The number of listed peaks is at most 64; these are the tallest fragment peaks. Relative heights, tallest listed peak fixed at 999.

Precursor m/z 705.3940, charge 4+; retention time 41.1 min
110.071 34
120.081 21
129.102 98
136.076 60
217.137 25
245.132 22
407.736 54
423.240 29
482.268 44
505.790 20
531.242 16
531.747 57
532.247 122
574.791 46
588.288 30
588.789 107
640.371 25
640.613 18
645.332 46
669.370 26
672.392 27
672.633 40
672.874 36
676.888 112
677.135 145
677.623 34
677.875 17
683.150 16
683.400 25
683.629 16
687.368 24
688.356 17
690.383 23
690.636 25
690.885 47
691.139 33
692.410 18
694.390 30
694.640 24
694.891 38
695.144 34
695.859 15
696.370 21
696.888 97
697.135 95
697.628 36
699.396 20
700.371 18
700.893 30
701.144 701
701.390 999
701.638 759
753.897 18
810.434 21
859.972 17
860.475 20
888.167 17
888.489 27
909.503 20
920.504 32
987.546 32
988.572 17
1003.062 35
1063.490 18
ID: RYQLQRGVVVLAKSYNEQRIRQN
Conf.: 90%
Runners-up: nothing close
PTMs: none
Calculated mass: 2817.5474 Da
Precursor mass error: -0.2 ppm
Explained intensity: 62%
Bond coverage: 8 of 22
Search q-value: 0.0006
Precursor neutral mass: 2817.547 Da
Fragment annotation: imm(Y) (136.076); y6 2+ (407.736); b6 2+ (423.240); y10-H2O 2+ (645.332); y5-NH3 (669.370); b12-H2O 2+ (683.400); b12 2+ (692.410); parent-H2O 4+ (700.893); parent-NH3 4+ (701.144); parent-NH3 4+ M+1 (701.390); parent-NH3 4+ M+2 (701.638); y12 2+ (753.897); y13 2+ (810.434); y14 2+ (859.972); y14 2+ M+1 (860.475); y22 3+ (888.167); y15 2+ (909.503); y17 2+ (987.546); b17 2+ (1003.062)

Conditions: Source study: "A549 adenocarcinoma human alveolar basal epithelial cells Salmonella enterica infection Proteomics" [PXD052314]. Species in the dataset: Escherichia coli and Homo sapiens. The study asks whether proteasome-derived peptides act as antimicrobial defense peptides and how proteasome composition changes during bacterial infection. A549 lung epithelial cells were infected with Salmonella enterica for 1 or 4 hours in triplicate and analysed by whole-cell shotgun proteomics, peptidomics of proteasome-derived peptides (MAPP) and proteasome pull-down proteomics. Recorded for this sample: strain: A549; material: cells. No protease digestion was performed before the peptides were measured. Precursors were fragmented using HCD; instrument: Orbitrap Exploris 480.